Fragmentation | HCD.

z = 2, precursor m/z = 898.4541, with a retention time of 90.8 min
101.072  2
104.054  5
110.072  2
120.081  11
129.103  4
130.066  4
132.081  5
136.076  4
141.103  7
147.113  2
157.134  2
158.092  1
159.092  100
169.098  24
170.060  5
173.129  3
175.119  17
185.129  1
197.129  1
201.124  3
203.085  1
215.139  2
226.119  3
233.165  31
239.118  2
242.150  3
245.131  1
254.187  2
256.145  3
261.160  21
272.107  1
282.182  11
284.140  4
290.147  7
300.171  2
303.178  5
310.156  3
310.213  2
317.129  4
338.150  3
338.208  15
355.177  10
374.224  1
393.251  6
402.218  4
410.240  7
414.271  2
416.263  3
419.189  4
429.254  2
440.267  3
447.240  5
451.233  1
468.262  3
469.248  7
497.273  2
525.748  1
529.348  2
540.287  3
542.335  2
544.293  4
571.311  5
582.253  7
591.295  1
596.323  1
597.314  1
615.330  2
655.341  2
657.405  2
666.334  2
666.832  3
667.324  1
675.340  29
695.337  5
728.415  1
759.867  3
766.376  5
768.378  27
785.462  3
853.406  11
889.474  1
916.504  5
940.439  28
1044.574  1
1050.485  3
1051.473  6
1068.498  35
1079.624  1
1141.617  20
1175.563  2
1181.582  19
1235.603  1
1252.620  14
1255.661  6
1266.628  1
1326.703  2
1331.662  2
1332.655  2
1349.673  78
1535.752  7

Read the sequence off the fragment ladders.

The precursor, m/z 898.4541 with charge state 2+, has neutral mass 1794.894 Da.

y ions: C-terminus first, starting mass water plus a proton (19.018):
y1 175.119: +156.101 = R
y2 290.147: +115.028 = D
y3 419.189: +129.042 = E
y4 582.253: +163.064 = Y
y5 695.337: +113.084 = L/I
y6 766.376: +71.039 = A
y7 853.406: +87.030 = S
y8 940.439: +87.033 = S
y9 1068.498: +128.059 = Q
y10 1181.582: +113.084 = L/I
y11 1252.620: +71.038 = A
y12 1349.673: +97.053 = P
y13 1535.752: +186.079 = W
Between the last y ion and the whole peptide (MH+): 260.15 = a gap, perhaps F + L/I

Start at 1.007 (a proton) and follow the b series from the N-terminus:
b2 261.160: +260.153 = a gap, perhaps F + L/I
b3 447.240: +186.080 = W
b4 544.293: +97.053 = P
b5 615.330: +71.037 = A
b6 728.415: +113.085 = L/I

These singly charged ions give only part of the sequence: {260.153}WPALQSSALYEDR. I and L are not distinguished.

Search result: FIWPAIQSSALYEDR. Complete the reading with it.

- FI: calculated 260.152, observed 260.153
Total: 1794.894 Da calculated, 1794.894 Da from the precursor.

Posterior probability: 0.99
Fragment ions: y1 175.119, y2 290.147, y3 419.189, y4 582.253, y5 695.337, y6 766.376, y7 853.406, y8 940.439, y9 1068.498, y10 1181.582, y10^2 591.295, y11 1252.620, y12 1349.673, y12^2 675.340, y13 1535.752, y13^2 768.378, b2 261.160, b3 447.240, b4 544.293, b5 615.330, b6 728.415, y1-NH3 158.092, y9-H2O 1050.485, y9-NH3 1051.473, y9-H2O^2 525.748, y11-NH3 1235.603, y12-H2O 1331.662, y12-NH3 1332.655, y12-H2O^2 666.334, y12-NH3^2 666.832, y13-NH3^2 759.867, b5-H2O 597.314, a2 233.165, int. PA-CO 141.103, int. AI-CO 157.134, int. PA 169.098, int. AI 185.129, int. IQ 242.150, int. WP-CO 256.145, int. PAI 282.182, int. WP 284.140, int. IW 300.171, int. WPA 355.177, int. PAIQ 410.240, int. IWPA 468.262, int. PAIQS 497.273, Imm-Q 101.072, Imm-F 120.081, Imm-Y 136.076, Imm-W 159.092